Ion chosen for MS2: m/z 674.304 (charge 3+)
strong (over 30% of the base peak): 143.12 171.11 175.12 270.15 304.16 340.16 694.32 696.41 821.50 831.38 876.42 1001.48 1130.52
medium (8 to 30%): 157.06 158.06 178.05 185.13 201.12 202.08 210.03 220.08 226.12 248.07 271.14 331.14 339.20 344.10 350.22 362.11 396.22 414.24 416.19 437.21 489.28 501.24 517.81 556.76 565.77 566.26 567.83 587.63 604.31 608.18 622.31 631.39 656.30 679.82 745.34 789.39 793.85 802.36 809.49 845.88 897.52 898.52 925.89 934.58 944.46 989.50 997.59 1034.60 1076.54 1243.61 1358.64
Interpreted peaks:
175.12,y1
437.21,y3
566.26,y4
694.32,y5
831.38,y6
416.19,y6++
944.46,y7
1001.48,y8
501.24,y8++
1130.52,y9
565.77,y9++
1243.61,y10
622.31,y10++
1358.64,y11
679.82,y11++
745.34,y12++
802.36,y13++
845.88,y14++
925.89,y15++
171.11,b2
331.14,b3
556.76,y9-H2O++
793.85,y13-NH3++
143.12,a2
202.08,int. SN
220.08,int. C(cam)S-CO
248.07,int. C(cam)S
344.10,int. C(cam)SN-H2O
362.11,int. C(cam)SN
Matches:
1) AVC(cam)SNMDLEGIHQEFDR: 0.99
Modified residues: carbamidomethylation on C3
Explained intensity: 55%
Cleavages seen: 14 of 16
Protein match: Putative Ferredoxin-NADP(+) reductase (NITINOP_2791, A0A0S4KTH1)
Residues: 194-210
Taxon: Candidatus Nitrospira
Precursor neutral mass: 2019.890 Da

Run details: The sample originates from Candidatus Nitrospira inopinata. Digestion was done with trypsin. The measurements used Q Exactive HF as the mass spectrometer and HCD for fragmentation.